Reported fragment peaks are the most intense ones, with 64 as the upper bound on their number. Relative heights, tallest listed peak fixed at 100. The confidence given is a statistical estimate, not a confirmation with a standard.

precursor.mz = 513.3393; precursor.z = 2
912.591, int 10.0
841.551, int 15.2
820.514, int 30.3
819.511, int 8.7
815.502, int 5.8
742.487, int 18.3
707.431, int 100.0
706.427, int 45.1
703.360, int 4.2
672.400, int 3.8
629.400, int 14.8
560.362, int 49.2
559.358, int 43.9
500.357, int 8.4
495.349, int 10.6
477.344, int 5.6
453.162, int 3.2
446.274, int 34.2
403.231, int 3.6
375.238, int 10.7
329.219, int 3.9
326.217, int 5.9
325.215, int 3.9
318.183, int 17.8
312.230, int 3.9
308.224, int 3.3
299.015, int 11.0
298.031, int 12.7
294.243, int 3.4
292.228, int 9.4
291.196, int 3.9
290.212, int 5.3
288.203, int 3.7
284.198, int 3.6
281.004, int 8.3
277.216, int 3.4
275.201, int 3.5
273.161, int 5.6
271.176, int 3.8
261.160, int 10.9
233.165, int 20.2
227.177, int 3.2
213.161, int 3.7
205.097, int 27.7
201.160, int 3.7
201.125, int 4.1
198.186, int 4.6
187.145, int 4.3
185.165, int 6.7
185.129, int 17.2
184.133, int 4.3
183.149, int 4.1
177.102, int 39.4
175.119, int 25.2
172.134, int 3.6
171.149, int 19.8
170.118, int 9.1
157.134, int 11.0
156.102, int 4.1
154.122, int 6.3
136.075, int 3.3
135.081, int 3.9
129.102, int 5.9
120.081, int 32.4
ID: IAVLELIVR
Confidence in the match: 0.98
Formula: C48H88N12O12
Monoisotopic mass: 1024.6645 Da
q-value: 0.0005
Source protein: Protein clueless (clu, A1ZAB5)
Residues: 912-920
Species: Drosophila melanogaster
Fragment assignments:
157.13 a2
175.12 y1
185.13 b2
284.20 b3
500.36 y4
629.40 y5
742.49 y6
841.55 y7
912.59 y8

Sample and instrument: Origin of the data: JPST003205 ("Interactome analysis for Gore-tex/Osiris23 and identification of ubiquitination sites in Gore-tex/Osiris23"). The analysed material came from Drosophila melanogaster. The protease used was trypsin.